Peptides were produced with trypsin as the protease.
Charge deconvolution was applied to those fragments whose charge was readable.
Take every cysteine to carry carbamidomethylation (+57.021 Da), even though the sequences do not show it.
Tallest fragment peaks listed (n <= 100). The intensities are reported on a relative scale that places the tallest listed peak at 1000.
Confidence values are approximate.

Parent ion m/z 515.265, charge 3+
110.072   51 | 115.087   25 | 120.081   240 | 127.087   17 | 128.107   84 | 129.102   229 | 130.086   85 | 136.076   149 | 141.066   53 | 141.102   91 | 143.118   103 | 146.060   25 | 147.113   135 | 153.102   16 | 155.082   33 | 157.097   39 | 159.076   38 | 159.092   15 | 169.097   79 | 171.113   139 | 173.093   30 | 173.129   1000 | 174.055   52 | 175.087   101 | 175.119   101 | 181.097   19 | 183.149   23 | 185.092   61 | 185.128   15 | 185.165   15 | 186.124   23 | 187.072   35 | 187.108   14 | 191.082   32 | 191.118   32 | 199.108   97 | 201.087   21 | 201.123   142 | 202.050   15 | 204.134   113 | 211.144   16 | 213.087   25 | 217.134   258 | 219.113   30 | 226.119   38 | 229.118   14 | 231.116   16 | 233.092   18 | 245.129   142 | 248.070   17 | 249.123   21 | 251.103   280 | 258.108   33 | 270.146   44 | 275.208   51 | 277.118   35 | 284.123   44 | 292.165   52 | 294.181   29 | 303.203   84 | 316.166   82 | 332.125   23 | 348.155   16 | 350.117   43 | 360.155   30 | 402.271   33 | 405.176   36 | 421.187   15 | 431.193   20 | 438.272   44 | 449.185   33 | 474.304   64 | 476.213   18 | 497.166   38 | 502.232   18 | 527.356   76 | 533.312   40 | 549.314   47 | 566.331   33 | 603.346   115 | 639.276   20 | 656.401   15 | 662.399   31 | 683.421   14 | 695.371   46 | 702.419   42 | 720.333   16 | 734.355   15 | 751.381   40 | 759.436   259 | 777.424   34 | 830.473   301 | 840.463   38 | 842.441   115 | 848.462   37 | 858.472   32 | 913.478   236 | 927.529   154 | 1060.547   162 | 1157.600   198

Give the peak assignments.
147.11  y(1)
275.21  y(2)
438.27  y(3)
566.33  y(4)
695.37  y(5)
842.44  y(6)
913.48  y(7)
1060.55  y(8)
1157.60  y(9)
201.12  b(2)
129.10  y(1)-H2O
130.09  y(1)-NH3
173.13  a(2)
284.12  internal-ADP
316.17  internal-PFA
348.16  internal-AFE
360.16  internal-DPF
405.18  internal-FEQ
431.19  internal-ADPF
476.21  internal-AFEQ
720.33  internal-PFAFEQ
120.08  imm F
136.08  imm Y

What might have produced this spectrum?
SIADPFAFEQYKK (99%)

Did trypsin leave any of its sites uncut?
1, on the C-terminal side of K12.

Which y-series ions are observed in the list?
y1, y2, y3, y4, y5, y6, y7, y8 and y9.

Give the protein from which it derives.
Nucleolar protein 10 isoform X10 (LOC118273387, A0A9R0DMC6, Spodoptera frugiperda), residues 414 to 426 (not unique: other genes encoding it, 1).